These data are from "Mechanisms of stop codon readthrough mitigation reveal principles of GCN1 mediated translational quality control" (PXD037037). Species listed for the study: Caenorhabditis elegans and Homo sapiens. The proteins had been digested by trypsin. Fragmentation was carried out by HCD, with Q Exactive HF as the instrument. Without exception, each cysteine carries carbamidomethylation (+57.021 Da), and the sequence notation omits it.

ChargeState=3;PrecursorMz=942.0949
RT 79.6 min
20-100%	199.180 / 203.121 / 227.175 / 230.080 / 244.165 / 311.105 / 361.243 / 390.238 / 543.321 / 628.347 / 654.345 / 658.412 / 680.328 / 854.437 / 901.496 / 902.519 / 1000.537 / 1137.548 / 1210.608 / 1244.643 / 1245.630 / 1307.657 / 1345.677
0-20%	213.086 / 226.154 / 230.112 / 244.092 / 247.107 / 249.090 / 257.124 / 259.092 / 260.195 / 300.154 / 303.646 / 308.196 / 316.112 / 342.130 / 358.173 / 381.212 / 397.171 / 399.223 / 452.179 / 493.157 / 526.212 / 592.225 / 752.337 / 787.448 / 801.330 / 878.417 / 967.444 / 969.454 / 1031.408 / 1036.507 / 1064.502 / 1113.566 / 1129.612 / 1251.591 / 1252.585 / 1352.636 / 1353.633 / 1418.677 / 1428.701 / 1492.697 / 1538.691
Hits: {"QDLGEEETEETQQPPLGGEEPTWPK": "90%"}
Elemental formula: C121H182N30O48
Precursor mass error: -3.3 ppm
Explained intensity: 25%
Backbone bonds with an ion: 8 of 24
Protein: Mitochondrial inner membrane m-AAA protease component paraplegin (SPG7, Q9UQ90)
Protein positions: 771-795
Taxon: Homo sapiens
Observed mass: 2823.263 Da
Order not fixed by the main ion series: Q1-D2, L3-E7, T8-E9, E10-Q13, L16-E20, P21-W23, P24-K25
Marked peaks:
mz,ion
226.154,y2-H2O
244.092,b2
244.165,y2
300.154,int(LGE)
308.196,int(PPL)
316.112,int(GEE)
358.173,int(TQQ)
397.171,b4-NH3
526.212,b5-NH3
628.347,y5
654.345,y12++
801.330,b7
1031.408,b9
1113.566,y10
1210.608,y11
1307.657,y12
1418.677,y13-NH3